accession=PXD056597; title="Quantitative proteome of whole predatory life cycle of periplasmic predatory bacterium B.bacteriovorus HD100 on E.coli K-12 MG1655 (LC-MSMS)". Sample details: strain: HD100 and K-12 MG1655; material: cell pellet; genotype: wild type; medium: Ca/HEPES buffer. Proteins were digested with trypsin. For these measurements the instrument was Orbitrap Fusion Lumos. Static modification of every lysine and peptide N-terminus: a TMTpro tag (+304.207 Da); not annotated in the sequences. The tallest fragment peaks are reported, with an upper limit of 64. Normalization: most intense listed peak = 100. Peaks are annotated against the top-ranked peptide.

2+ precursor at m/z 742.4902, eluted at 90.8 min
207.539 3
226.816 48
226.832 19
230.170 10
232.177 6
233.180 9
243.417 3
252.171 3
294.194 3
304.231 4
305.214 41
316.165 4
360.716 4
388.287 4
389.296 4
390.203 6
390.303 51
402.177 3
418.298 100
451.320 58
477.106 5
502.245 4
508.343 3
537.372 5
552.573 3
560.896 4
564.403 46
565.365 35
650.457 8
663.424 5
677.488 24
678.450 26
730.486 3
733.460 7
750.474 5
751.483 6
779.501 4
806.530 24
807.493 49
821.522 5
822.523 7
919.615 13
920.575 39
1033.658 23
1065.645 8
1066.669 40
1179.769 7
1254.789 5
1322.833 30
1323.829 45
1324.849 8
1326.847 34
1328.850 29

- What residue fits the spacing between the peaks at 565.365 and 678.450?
  The gap is 113.085, which matches leucine or isoleucine (L/I), residue mass 113.084.

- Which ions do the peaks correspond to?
  y1 +K 451.320, y2 +L 564.403, y3 +I 677.488, y4 +E 806.530, y5 +I 919.615, b1 +I 418.298, b2 +F 565.365, b3 +I 678.450, b4 +E 807.493, b5 +I 920.575, b6 +L 1033.658, a1 390.303, a2 537.372, a3 650.457, a4 779.501, internal-FIE 390.203, intact tag 305.214

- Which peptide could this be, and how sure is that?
  IFIEILK [99%]